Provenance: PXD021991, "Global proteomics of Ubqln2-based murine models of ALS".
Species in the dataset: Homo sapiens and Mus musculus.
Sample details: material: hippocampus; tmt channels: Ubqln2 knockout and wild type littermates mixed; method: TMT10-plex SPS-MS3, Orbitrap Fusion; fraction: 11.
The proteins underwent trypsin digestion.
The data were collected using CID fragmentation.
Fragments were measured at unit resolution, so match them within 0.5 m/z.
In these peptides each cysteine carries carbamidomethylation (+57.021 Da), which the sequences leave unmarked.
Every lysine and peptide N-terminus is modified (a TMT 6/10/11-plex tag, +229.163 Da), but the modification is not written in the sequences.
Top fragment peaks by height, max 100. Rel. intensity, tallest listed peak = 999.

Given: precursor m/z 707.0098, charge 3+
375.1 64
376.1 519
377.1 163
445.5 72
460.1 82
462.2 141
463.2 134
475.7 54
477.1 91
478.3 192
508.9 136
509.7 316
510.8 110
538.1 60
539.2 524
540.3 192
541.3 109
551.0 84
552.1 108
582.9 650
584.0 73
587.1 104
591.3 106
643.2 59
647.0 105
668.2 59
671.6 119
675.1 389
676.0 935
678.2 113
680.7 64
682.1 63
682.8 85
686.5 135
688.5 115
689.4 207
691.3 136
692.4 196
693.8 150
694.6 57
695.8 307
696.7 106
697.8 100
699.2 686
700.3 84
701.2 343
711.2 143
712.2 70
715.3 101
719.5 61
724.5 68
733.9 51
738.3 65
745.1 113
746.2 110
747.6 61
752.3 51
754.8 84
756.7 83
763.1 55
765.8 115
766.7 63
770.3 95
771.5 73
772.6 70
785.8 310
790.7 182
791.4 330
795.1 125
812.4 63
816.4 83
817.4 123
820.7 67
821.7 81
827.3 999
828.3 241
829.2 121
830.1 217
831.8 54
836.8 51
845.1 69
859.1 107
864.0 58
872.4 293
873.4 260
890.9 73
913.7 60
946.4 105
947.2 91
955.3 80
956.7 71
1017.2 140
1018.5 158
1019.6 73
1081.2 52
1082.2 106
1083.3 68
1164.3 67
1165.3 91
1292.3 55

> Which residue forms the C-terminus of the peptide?
It is lysine (K).

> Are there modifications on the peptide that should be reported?
No, nothing to report.

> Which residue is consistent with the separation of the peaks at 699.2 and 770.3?
They sit 71.1 apart, and that matches alanine (A) (residue mass 71.0).

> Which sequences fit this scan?
CSPGWEAFQGACYK (0.99)

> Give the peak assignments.
827.3 (y5), 699.2 (y3), 582.9 (b8^2), 539.2 (y2), 376.1 (y1), 675.1 (b10^2), 701.2 (prec-H2O^3), 509.7 (b7^2), 872.4 (b13^2), 828.3 (y5 M+1), 540.3 (y2 M+1), 478.3 (y6^2), 790.7 (b12^2), 377.1 (y1 M+1), 1017.2 (b7), 817.4 (b5), 745.1 (y10^2), 552.1 (y7^2), 647.0 (b9^2), 946.4 (b6), 587.1 (y8^2), 770.3 (y4), 477.1 (b2), 700.3 (y3 M+1), 821.7 (y12^2), 955.3 (y6), 1164.3 (b8), 1292.3 (b9), 752.3 (y4-H2O)